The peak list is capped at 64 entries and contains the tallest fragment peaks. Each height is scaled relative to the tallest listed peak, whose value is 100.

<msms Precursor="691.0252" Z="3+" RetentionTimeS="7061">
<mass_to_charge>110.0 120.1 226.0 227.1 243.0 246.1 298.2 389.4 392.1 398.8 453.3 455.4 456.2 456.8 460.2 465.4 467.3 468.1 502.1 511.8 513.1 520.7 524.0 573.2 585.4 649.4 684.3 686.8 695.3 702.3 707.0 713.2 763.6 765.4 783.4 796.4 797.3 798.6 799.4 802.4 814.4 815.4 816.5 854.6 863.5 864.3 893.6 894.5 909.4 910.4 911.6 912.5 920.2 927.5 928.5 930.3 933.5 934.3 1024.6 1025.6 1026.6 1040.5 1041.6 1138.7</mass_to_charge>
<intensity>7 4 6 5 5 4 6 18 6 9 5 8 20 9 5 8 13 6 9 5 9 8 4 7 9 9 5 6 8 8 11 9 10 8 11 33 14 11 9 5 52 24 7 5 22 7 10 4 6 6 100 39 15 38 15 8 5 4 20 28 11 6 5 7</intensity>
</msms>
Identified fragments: b7 = 796.4, b8 +L = 909.4, b9 +D = 1024.6, b9²⁺ = 513.1, Imm-H = 110.0
Plausible peptides:
1. FFSDVSILDLHQQLHSGK - 60%
2. C[Carbamidomethyl]PPTYPDVVPEIELKNAK at M+1 - 15%
More than one peptide fits the precursor and some of the fragments.
Measured neutral mass: 2070.054 Da

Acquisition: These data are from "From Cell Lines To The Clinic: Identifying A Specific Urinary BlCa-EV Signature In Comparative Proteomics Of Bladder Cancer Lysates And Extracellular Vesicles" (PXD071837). The material is from Homo sapiens. Cleavage enzyme: trypsin. Fragmentation: HCD; instrument: Orbitrap Eclipse. MS2 resolution: low (0.5 m/z tolerance).